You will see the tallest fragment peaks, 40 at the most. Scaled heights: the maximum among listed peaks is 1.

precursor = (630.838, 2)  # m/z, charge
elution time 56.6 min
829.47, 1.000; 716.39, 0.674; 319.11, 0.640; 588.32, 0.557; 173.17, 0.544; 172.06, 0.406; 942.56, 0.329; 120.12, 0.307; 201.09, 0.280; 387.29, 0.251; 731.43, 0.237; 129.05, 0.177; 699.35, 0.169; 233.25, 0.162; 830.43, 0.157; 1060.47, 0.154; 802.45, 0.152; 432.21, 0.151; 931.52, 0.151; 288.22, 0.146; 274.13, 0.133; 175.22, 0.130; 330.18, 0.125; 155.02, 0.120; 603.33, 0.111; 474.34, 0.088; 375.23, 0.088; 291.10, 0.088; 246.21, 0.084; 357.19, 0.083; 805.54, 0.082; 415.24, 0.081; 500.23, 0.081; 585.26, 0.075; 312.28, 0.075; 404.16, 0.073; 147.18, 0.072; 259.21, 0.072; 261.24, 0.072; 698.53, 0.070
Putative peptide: GNFILQGNEIR, 0.99
Mods: none
Calculated mass: 1259.6622 Da
Intensity explained: 60%
Bond coverage: 7 of 10
Precursor neutral mass: 1259.661 Da
Annotation: 829.47 y7, 716.39 y6, 319.11 b3, 588.32 y5, 172.06 b2, 942.56 y8, 120.12 imm(F), 699.35 y6-NH3, 830.43 y7 iso1, 432.21 b4, 288.22 y2, 175.22 y1, 155.02 b2-NH3, 291.10 a3, 415.24 b4-NH3, 404.16 a4, 698.53 y6-H2O

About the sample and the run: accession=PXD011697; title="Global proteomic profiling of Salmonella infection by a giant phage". Derived from Salmonella phage SPN3US. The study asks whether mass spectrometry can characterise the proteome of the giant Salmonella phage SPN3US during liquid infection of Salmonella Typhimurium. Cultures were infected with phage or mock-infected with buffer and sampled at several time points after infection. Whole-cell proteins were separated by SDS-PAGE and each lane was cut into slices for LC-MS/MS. Experimental condition: material: cells; medium: M9CA medium with glucose. Digest: trypsin. Instrument = Orbitrap Fusion Lumos. Fragments were measured at unit resolution, so match them within 0.5 m/z.